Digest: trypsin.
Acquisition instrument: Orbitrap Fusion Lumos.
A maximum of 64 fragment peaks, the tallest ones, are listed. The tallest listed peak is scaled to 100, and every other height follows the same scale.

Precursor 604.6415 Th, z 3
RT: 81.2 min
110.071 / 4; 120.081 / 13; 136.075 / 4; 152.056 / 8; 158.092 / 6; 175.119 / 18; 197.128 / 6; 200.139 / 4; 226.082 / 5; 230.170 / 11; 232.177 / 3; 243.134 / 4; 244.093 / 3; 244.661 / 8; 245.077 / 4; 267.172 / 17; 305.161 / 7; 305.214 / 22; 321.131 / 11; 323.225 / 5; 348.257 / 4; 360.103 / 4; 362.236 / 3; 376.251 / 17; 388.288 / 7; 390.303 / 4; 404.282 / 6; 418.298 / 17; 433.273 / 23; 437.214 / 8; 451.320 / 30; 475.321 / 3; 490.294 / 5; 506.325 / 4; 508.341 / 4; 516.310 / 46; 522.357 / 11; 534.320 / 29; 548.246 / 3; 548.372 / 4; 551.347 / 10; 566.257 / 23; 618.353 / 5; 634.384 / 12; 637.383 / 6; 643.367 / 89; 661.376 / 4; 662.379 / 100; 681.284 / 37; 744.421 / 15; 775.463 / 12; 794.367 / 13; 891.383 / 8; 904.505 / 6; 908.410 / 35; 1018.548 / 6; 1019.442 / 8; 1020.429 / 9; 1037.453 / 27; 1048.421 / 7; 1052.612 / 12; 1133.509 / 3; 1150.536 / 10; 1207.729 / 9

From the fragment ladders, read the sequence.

The precursor at m/z 604.6415, charge 3+, has a neutral mass of 1810.903 Da.

With water plus a proton (19.018) as the starting point, the y ladder from the C-terminus reads:
y1 175.119: +156.101 = R
y3 437.214: +262.095 = a gap that could be D + F, or M + M
y4 566.257: +129.043 = E
y5 681.284: +115.027 = D
y6 794.367: +113.083 = L/I
y7 908.410: +114.043 = N
y8 1037.453: +129.043 = E
y9 1150.536: +113.083 = L/I
Final y -> MH+: 661.37 = unidentified residues

b ions, from the N-terminus, starting at a proton (1.007):
b1 376.251: +375.244 = A with the terminal +304.21
b2 433.273: +57.022 = G
b3 534.320: +101.047 = T
b4 662.379: +128.059 = Q
b5 775.463: +113.084 = L/I
b6 904.505: +129.042 = E
b7 1018.548: +114.043 = N

That gives (+304.21)-AGTQLENLDE{262.095}R; these steps do not settle the rest. L = Leu or Ile.

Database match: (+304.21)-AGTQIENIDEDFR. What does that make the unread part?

262.095 = DF (calculated 262.095)
Calculated mass 1810.902 Da; observed 1810.903 Da.

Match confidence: 0.99
Explained peaks: y(1)+ (175.12), y(3)+ (437.21), y(4)+ (566.26), y(5)+ (681.28), y(6)+ (794.37), y(7)+ (908.41), y(8)+ (1037.45), y(9)+ (1150.54), b(1)+ (376.25), b(2)+ (433.27), b(3)+ (534.32), b(4)+ (662.38), b(5)+ (775.46), b(6)+ (904.51), b(7)+ (1018.55), y(1)-NH3+ (158.09), y(2)-NH3+ (305.16), y(4)-H2O+ (548.25), y(7)-NH3+ (891.38), y(8)-H2O+ (1019.44), y(8)-NH3+ (1020.43), y(9)-NH3+ (1133.51), b(3)-H2O+ (516.31), a(1)+ (348.26), a(3)+ (506.33), a(4)+ (634.38), internal EN-H2O (226.08), internal IE (243.13), internal EN (244.09), internal DE (245.08), internal DED (360.10), imm F (120.08), tag ion (305.21)